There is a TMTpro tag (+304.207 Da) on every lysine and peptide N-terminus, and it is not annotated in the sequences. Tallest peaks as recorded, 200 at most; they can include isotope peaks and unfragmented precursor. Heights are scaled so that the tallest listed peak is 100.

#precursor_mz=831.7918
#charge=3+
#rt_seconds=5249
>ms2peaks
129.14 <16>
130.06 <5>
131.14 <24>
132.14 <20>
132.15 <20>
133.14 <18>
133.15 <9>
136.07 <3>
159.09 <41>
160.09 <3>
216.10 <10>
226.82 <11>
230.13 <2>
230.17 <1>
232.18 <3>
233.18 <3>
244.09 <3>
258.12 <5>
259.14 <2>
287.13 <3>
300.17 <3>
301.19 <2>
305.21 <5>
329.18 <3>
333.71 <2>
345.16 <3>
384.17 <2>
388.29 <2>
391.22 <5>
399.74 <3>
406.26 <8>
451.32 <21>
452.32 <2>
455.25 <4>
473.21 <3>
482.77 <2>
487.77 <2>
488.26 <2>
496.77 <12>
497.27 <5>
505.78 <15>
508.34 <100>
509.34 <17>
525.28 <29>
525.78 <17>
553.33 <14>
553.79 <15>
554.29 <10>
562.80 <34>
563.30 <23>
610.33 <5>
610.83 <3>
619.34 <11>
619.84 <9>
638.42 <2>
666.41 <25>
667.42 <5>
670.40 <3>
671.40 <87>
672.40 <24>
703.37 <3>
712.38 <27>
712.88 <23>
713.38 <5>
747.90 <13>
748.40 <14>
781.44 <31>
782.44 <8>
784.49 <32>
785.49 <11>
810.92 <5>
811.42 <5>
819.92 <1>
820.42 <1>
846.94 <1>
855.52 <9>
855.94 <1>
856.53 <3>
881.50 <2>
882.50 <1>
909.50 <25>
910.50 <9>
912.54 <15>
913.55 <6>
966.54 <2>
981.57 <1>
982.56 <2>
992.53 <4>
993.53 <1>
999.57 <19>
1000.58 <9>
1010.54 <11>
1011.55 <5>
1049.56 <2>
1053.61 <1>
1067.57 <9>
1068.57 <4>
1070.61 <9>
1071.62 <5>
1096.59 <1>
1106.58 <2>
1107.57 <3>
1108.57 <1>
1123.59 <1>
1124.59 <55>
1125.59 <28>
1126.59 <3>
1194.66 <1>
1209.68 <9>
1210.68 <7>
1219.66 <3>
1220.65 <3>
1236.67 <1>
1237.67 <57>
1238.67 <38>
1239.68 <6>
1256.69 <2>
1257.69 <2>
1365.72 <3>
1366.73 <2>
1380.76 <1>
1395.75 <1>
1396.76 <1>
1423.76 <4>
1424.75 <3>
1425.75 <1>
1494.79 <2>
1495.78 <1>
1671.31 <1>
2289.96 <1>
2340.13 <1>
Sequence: TFLDQTGGLWASGALYGK (0.99)
Chemical formula: C103[13C]14H179N23[15N]4O32; Theoretical neutral mass: 2492.3561 Da; Precursor error: -1.0 ppm; Share of listed intensity explained: 73%; Backbone bonds with an ion: 17 of 17; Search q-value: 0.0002
Assigned peaks:
* 451.32 = y1
* 508.34 = y2
* 671.40 = y3
* 784.49 = y4
* 855.52 = y5
* 912.54 = y6
* 999.57 = y7
* 1070.61 = y8
* 1256.69 = y9
* 406.26 = b1
* 553.33 = b2
* 666.41 = b3
* 781.44 = b4
* 909.50 = b5
* 1010.54 = b6
* 1067.57 = b7
* 1124.59 = b8
* 1237.67 = b9
* 1423.76 = b10
* 1494.79 = b11
* 981.57 = y7-H2O
* 982.56 = y7-NH3
* 992.53 = b6-H2O
* 1049.56 = b7-H2O
* 1106.58 = b8-H2O
* 1107.57 = b8-NH3
* 1219.66 = b9-H2O
* 1220.65 = b9-NH3
* 638.42 = a3
* 881.50 = a5
* 1096.59 = a8
* 1209.68 = a9
* 1395.75 = a10
* 216.10 = int. TGG
* 230.13 = int. WA-CO
* 244.09 = int. DQ
* 258.12 = int. WA
* 287.13 = int. QTG
* 300.17 = int. LW
* 329.18 = int. TGGL
* 345.16 = int. WAS
* 136.07 = immonium Y
* 159.09 = immonium W
* 305.21 = cleaved tag
* 129.14 = reporter ion
* 131.14 = reporter ion
* 132.14 = reporter ion
* 132.15 = reporter ion
* 133.14 = reporter ion
* 133.15 = reporter ion
* 160.09 = immonium W M+1
* 452.32 = y1 M+1
* 509.34 = y2 M+1
* 667.42 = b3 M+1
* 672.40 = y3 M+1
* 782.44 = b4 M+1
* 785.49 = y4 M+1
* 856.53 = y5 M+1
* 882.50 = a5 M+1
* 910.50 = b5 M+1
* 913.55 = y6 M+1
* 993.53 = b6-H2O M+1
* 1000.58 = y7 M+1
* 1011.55 = b6 M+1
* 1068.57 = b7 M+1
* 1071.62 = y8 M+1
* 1108.57 = b8-NH3 M+1
* 1125.59 = b8 M+1
* 1126.59 = b8 M+2
* 1210.68 = a9 M+1
* 1238.67 = b9 M+1
* 1239.68 = b9 M+2
* 1257.69 = y9 M+1
* 1396.76 = a10 M+1
* 1424.75 = b10 M+1
* 1425.75 = b10 M+2
* 1495.78 = b11 M+1

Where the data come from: Protease: trypsin. What were the spectra measured on? Orbitrap Fusion Lumos.